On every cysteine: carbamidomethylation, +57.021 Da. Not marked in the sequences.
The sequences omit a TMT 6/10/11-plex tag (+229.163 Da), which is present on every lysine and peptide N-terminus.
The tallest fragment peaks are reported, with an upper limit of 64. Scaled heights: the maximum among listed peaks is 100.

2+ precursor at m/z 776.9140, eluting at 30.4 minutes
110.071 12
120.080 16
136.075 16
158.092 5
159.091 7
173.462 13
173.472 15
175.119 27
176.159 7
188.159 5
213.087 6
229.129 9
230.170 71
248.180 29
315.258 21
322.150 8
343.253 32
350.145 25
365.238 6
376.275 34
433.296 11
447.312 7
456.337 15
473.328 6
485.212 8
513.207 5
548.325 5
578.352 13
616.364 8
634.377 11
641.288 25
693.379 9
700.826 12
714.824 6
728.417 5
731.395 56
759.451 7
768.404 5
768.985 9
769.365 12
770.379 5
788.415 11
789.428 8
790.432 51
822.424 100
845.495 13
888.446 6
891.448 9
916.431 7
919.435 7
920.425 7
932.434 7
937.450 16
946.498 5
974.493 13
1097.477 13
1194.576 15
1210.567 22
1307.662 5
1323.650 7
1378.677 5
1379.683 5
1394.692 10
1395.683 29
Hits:
- ILCDGWYGLAR [0.90]
Calculated monoisotopic mass: 1551.8071 Da
Precursor mass error: +4.1 ppm
Explained intensity: 49%
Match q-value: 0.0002
Source protein: Delta(24(24(1)))-sterol reductase (CTHT_0066940, G0SGN2)
Location: 484-494
Taxon: Chaetomium thermophilum
Observed mass: 1551.813 Da
Fragment assignments:
* 175.12 = y1
* 822.42 = y7
* 937.45 = y8
* 1097.48 = y9
* 1210.57 = y10
* 343.25 = b1
* 456.34 = b2
* 616.36 = b3
* 731.40 = b4
* 788.42 = b5
* 974.49 = b6
* 1194.58 = b8
* 1307.66 = b9
* 158.09 = y1-NH3
* 229.13 = y2-NH3
* 919.44 = y8-H2O
* 920.43 = y8-NH3
* 315.26 = a1
* 946.50 = a6
* 136.08 = immonium Y
* 159.09 = immonium W
* 230.17 = tag ion

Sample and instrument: Organism: Thermochaetoides thermophila. The digest was prepared with trypsin. Run on Q Exactive Plus, fragmented with HCD.